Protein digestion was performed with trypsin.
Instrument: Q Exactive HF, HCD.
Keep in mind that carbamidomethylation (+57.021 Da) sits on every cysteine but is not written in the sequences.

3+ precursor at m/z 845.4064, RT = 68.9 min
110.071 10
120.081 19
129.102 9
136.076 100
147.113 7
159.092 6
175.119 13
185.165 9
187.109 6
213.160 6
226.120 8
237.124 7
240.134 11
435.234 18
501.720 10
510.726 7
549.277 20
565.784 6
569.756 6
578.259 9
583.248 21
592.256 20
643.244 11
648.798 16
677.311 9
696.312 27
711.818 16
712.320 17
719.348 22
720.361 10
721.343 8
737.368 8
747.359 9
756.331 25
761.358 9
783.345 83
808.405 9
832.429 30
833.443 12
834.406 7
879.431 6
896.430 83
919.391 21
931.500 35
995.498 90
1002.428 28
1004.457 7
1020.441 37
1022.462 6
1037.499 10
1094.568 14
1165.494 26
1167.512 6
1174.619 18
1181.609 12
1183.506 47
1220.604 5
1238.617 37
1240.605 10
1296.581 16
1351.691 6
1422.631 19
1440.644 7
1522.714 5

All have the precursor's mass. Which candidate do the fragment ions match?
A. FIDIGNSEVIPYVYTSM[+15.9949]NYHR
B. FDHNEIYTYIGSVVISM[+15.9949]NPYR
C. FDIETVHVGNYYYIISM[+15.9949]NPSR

B

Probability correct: 99%
Assigned peaks:
175.119	y1
435.234	y3
549.277	y4
696.312	y5
783.345	y6
896.430	y7
995.498	y8
1094.568	y9
1238.617	y11
1351.691	y12
808.405	y14^2
643.244	b5
756.331	b6
919.391	b7
1020.441	b8
510.726	b8^2
1183.506	b9
592.256	b9^2
1296.581	b10
648.798	b10^2
677.311	b11^2
1440.644	b12
719.348	y6-CH4SO
832.429	y7-CH4SO
931.500	y8-CH4SO
1174.619	y11-CH4SO
1220.604	y11-H2O
1002.428	b8-H2O
501.720	b8-H2O^2
1165.494	b9-H2O
583.248	b9-H2O^2
1422.631	b12-H2O
711.818	b12-H2O^2
761.358	b13-H2O^2
185.165	VI-CO internal
187.109	SV internal
213.160	VI internal
110.071	imm(H)
120.081	imm(F)
136.076	imm(Y)
712.320	b12-H2O^2 13C